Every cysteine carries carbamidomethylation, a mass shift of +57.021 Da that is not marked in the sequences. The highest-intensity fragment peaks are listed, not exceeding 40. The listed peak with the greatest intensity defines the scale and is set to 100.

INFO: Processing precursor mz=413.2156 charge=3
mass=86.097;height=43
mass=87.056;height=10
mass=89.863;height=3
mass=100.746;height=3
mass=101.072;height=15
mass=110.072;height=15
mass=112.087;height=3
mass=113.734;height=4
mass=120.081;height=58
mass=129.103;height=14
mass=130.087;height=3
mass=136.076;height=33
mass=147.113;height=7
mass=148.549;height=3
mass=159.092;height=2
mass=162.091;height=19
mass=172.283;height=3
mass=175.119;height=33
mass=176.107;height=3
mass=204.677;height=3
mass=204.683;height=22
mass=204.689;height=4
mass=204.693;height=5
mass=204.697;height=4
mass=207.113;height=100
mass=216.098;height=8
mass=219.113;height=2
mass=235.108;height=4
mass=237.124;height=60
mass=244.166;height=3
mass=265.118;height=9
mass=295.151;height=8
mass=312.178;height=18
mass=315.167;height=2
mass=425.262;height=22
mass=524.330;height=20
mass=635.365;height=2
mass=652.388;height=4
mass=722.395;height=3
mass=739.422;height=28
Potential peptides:
  SFTYSQVIHR, almost certain, 99%
Mods: none
Elemental formula: C56H84N16O16
Calculated monoisotopic mass: 1236.6251 Da
Measured neutral mass: 1236.625 Da
Order not shown by the fragments: S1-F2, T3-Y4
Fragment assignments:
86.097 imm L/I
101.072 imm Q
110.072 imm H
112.087 imm R-NH3
120.081 imm F
136.076 imm Y
175.119 y1
207.113 a2
216.098 int SQ
235.108 b2
237.124 int TY-CO
265.118 int TY
295.151 y2-NH3
312.178 y2
315.167 int SQV
425.262 y3
524.330 y4
635.365 y5-NH3
652.388 y5
722.395 y6-NH3
739.422 y6

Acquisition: The proteins underwent trypsin digestion. Mass spectrometer used: Q Exactive.